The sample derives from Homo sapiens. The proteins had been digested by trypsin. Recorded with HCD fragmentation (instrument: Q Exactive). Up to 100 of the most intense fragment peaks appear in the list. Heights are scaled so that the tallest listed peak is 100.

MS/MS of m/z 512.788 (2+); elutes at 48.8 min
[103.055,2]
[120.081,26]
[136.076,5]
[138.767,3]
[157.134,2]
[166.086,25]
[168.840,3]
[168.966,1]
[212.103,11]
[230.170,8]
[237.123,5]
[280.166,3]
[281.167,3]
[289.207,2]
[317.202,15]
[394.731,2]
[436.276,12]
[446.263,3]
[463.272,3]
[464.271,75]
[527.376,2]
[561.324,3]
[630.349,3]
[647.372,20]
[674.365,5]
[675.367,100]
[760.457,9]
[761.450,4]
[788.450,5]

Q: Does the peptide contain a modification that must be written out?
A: Yes, a TMT 6/10/11-plex tag on the N-terminus.

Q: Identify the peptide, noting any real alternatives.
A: [TMT6plex]-SFPNLAF [near certain]

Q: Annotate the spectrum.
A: {"b4": 675.367, "b2": 464.271, "immonium F": 120.081, "y1": 166.086, "a4": 647.372, "b1": 317.202, "a2": 436.276, "internal PN": 212.103, "a5": 760.457, "cleaved tag": 230.170, "b5": 788.450, "y2": 237.123, "b2-H2O": 446.263, "b3": 561.324, "a1": 289.207}

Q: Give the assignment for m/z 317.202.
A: The ion observed at m/z 317.202 is b1. It represents the first residue (S), charge 1+.

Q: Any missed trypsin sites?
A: Zero missed sites.